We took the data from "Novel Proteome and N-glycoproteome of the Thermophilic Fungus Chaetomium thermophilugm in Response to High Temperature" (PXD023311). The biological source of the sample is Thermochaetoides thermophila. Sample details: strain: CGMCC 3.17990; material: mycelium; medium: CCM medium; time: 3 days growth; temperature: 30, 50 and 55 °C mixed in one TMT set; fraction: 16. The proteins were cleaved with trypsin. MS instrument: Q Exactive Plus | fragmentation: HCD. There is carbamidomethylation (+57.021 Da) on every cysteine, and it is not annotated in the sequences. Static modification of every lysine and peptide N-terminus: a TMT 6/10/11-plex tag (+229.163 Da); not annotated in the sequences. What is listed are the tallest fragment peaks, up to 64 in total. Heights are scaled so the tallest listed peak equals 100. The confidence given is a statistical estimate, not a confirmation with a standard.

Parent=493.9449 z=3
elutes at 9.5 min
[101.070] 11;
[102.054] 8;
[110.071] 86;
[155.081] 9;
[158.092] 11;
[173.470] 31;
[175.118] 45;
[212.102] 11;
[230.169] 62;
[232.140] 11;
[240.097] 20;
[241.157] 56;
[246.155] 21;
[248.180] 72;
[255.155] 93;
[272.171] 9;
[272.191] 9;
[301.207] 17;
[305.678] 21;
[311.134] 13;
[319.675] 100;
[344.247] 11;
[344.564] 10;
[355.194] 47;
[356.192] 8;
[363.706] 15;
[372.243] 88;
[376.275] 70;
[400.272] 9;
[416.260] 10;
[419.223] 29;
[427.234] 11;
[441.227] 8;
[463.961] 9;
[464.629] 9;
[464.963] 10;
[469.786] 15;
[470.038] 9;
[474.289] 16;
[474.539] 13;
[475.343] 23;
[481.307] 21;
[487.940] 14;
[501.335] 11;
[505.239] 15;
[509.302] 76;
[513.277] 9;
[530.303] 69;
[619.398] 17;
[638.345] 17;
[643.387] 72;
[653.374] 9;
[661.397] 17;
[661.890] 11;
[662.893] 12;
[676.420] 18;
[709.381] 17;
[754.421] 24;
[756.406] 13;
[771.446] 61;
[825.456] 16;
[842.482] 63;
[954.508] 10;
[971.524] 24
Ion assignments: imm Q 101.07 | imm E 102.05 | imm H 110.07 | y1-17 158.09 | y1 175.12 | whole tag 230.17 | b3(2+) 255.16 | b1 301.21 | b4(2+) 319.68 | a2 344.25 | b5(2+) 355.19 | int. QIN 356.19 | b2 372.24 | y3 416.26 | b6(2+) 419.22 | a3 481.31 | precursor-18(3+) 487.94 | b3 509.30 | y4-17 513.28 | y4 530.30 | b4 638.35 | y5 643.39 | b5 709.38 | y6-17 754.42 | y6 771.45 | y7-17 825.46 | y7 842.48 | y8 971.52
Top hit: AAHEAQINQIR - secure
Mods: only the fixed ones
Calculated mass: 1478.8157 Da
Precursor error: -1.9 ppm
Explained intensity: 63%
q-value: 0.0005
From protein: Condensin complex subunit 2 (CTHT_0053810, G0SBJ6)
Observed mass: 1478.813 Da